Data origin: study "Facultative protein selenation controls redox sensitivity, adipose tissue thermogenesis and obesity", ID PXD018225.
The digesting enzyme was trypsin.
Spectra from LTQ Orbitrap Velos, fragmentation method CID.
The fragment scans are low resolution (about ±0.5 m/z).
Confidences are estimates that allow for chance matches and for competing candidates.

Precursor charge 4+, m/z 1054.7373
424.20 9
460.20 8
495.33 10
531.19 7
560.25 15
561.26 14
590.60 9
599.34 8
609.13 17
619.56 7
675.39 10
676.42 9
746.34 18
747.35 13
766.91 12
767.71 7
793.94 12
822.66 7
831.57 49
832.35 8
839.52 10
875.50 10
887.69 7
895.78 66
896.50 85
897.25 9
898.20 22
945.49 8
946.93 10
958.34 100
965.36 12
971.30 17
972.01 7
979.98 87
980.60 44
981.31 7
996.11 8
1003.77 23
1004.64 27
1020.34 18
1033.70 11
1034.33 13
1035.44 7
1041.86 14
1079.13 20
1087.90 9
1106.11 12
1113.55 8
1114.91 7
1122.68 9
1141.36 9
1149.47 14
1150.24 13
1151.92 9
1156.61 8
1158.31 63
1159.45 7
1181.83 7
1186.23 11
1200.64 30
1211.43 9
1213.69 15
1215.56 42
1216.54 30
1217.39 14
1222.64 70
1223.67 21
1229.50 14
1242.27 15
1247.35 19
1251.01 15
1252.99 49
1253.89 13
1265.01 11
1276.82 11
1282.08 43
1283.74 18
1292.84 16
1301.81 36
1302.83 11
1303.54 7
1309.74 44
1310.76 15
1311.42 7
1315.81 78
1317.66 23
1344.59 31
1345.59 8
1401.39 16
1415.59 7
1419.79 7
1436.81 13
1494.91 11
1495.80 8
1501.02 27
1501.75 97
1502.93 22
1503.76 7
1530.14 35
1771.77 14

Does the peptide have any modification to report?
Yes, list a TMT 6/10/11-plex tag on the N-terminus and a TMT 6/10/11-plex tag on K1.

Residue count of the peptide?
36 amino acid residues.

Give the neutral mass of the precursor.
It comes to 4214.920 Da, via (m/z − 1.00728) × 4.

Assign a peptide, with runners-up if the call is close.
[TMT6plex]-K[TMT6plex]WENEEEEEEPAPTSAEGEGNAEGPDAEAGSASTPR [99%]

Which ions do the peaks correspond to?
979.98: b12(2+); 1315.81: b19(2+); 1222.64: b17(2+); 895.78: b10(2+); 1158.31: y12 or b16(2+); 831.57: b9(2+); 1215.56: y13; 1530.14: b24(2+); 1344.59: y14; 1216.54: y13 iso1; 1079.13: b14(2+); 746.34: y8; 1401.39: b21(2+); 1251.01: b18(2+); 1213.69: y26(2+); 1242.27: b18-H2O(2+); 1771.77: b29(2+); 1436.81: b22(2+); 766.91: b8(2+); 793.94: y17(2+); 675.39: y7; 875.50: y9; 1122.68: b15(2+); 1345.59: y14 iso1; 460.20: y4; 531.19: y5; 1415.59: y15

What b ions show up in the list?
b8, b9, b10, b12, b14, b15, b17, b18, b19, b21, b22, b24 and b29.